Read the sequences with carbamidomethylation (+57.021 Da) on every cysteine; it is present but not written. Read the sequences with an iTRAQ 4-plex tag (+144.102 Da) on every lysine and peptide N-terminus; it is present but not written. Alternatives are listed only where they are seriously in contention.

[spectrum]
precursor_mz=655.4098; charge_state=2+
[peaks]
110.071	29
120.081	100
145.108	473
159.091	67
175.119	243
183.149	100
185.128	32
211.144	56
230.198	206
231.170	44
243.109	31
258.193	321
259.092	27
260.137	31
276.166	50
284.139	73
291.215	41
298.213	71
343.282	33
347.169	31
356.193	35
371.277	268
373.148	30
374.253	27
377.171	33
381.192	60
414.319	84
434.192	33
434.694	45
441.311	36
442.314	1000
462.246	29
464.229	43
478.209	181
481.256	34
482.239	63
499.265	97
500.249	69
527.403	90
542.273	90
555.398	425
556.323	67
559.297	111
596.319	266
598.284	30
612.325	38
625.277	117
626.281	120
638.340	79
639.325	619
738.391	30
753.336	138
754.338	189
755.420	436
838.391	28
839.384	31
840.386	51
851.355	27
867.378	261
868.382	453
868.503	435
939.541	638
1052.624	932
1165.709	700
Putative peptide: ILALVPPWTR
Chance of being right: 99%
Modified residues: only the fixed ones
Elemental formula: C61[13C]3H104N15[15N]O13
Bonds covered: 8 of 9
Protein: Elongator complex protein 3 (Elp3, Q9CZX0)
Position in protein: 352-361
Taxon: Mus musculus
Fragment annotation:
175.119: y1
276.166: y2
462.246: y3
559.297: y4
755.420: y6
868.503: y7
939.541: y8
1052.624: y9
258.193: b1
371.277: b2
442.314: b3
555.398: b4
542.273: y4-NH3
638.340: y5-H2O
639.325: y5-NH3
738.391: y6-NH3
230.198: a1
343.282: a2
414.319: a3
527.403: a4
185.128: internal LA
284.139: internal PW
298.213: internal LAL
381.192: internal PPW
482.239: internal PPWT
159.091: immonium W
145.108: tag ion

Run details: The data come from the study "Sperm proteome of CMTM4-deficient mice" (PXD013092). The biological source of the sample is Mus musculus. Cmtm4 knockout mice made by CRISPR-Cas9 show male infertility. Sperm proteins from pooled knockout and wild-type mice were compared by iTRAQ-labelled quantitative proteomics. The proteins underwent trypsin digestion. Acquisition was done on Q Exactive.